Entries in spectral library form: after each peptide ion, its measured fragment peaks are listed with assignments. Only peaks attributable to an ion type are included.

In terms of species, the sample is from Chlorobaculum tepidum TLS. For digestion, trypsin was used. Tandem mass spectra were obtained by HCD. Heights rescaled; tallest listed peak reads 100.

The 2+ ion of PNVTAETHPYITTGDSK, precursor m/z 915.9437
212.103 100 <b2> / 981.488 65 <y9> / 311.171 38 <b3> / 234.145 37 <y2>
608.289 24 <y6> / 507.240 19 <y5> / 850.405 17 <b8> / 261.123 15 <internal-PY>
721.372 13 <y7> / 822.414 11 <a8> / 184.108 11 <a2> / 1419.673 11 <y13>
1219.599 10 <y11> / 1348.646 9 <y12> / 216.134 9 <y2-H2O> / 394.210 8 <b4-H2O>
374.207 8 <internal-PYI> / 1520.719 8 <y14> / 963.472 8 <y9-H2O> / 612.301 8 <b6>
590.282 7 <y6-H2O> / 1118.551 6 <y10> / 884.438 6 <y8> / 412.218 6 <b4>
713.346 5 <b7> / 283.177 5 <a3> / 406.193 5 <y4> / 233.128 5 <internal-PY-CO>
Est. probability: 99%